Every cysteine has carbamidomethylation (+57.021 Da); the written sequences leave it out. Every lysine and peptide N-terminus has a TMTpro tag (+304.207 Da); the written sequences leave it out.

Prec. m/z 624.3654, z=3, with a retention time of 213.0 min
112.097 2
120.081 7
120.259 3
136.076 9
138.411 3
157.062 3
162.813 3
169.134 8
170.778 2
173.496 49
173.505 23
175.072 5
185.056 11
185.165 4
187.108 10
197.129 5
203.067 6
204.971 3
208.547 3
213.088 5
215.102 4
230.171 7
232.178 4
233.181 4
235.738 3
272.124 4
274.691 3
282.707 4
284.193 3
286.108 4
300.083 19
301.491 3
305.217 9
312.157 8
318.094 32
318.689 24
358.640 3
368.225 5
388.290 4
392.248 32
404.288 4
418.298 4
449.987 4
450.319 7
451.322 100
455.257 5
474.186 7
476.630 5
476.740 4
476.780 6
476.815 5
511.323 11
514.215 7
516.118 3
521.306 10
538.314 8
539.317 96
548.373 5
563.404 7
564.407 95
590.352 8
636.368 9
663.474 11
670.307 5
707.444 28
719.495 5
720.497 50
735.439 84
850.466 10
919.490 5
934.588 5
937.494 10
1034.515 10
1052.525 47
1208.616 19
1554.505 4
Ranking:
- SFPVN(deam)SDVGVLK (confident)
PTMs: deamidation on N5
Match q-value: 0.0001
Protein: Coatomer subunit delta (Arcn1, Q5XJY5)
Taxon: Mus musculus
Measured neutral mass: 1870.074 Da
Peak identities: imm(F) (120.081) | int PV-CO (169.134) | int N(deam)S-CO (175.072) | int N(deam)S-H2O (185.056) | int VN(deam)-CO (187.108) | int PV (197.129) | int N(deam)S (203.067) | int VN(deam) (215.102) | int DVG (272.124) | y2^2 (282.707) | int N(deam)SD-H2O (300.083) | cleaved tag (305.217) | int PVN(deam) (312.157) | int N(deam)SD (318.094) | b1 (392.248) | y1 (451.322) | int PVN(deam)SD (514.215) | b2-H2O (521.306) | b2 (539.317) | y2 (564.407) | b3 (636.368) | y3 (663.474) | a4 (707.444) | y4 (720.497) | b4 (735.439) | b5 (850.466) | b6-H2O (919.490) | y6 (934.588) | b6 (937.494) | b7-H2O (1034.515) | b7 (1052.525) | b9 (1208.616)

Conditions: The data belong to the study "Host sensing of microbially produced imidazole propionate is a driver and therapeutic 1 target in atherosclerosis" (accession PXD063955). The sample originates from Mus musculus. The study tests whether the microbial metabolite imidazole propionate (ImP) drives atherosclerosis through the imidazoline-1 receptor in myeloid cells. Mouse bone marrow-derived macrophages and embryonic fibroblasts were treated in vitro with or without ImP (10 µM), with or without the receptor antagonist AGN192403, for 3 h, then analysed by proteomics and phosphoproteomics. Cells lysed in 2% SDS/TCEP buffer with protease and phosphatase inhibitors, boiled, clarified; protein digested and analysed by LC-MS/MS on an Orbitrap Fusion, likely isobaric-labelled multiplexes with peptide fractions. Proteins were digested with trypsin. Instrument = Orbitrap Fusion; fragmentation = HCD.